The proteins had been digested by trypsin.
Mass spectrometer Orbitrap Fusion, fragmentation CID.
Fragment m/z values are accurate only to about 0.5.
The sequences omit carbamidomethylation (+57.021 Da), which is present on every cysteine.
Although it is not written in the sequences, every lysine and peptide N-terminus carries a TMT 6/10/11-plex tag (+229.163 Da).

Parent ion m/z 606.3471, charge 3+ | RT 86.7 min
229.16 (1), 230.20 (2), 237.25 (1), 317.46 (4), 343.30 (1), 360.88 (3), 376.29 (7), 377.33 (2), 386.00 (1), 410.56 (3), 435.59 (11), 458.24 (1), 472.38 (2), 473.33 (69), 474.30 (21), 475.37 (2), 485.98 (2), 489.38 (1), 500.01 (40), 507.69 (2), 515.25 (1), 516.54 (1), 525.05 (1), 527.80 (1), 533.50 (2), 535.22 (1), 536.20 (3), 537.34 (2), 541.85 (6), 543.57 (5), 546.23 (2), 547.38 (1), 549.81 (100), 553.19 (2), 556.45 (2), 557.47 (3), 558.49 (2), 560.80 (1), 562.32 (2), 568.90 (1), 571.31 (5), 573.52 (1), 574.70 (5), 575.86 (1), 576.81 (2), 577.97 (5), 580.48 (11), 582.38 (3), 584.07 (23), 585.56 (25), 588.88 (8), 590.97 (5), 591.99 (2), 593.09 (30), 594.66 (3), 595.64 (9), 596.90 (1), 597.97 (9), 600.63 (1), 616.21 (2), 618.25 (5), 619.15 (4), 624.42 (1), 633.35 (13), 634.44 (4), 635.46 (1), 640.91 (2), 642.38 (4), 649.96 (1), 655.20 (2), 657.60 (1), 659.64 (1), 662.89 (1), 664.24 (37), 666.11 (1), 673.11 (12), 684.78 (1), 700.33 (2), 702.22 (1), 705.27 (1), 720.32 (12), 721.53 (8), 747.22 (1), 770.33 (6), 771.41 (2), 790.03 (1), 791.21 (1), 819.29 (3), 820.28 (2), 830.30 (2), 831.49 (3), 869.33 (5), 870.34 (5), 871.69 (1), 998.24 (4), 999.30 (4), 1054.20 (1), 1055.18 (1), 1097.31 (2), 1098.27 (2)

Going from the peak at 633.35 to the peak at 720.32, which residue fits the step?
The residue mass of serine (S) is 87.03, which matches the gap of 86.97.

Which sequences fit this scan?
{"EALVQVEVSCPK": 0.99}

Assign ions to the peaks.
[(376.29, "y1"), (377.33, "y1 iso1"), (435.59, "b6++"), (473.33, "y2"), (474.30, "y2 iso1"), (500.01, "b7++"), (549.81, "b8++"), (584.07, "b9-H2O++"), (593.09, "b9++"), (633.35, "y3"), (634.44, "y3 iso1"), (642.38, "b4"), (673.11, "b10++"), (720.32, "y4")]

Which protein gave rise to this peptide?
Transformation/transcription domain-associated protein (TRRAP, Q9Y4A5), residues 2867 to 2878.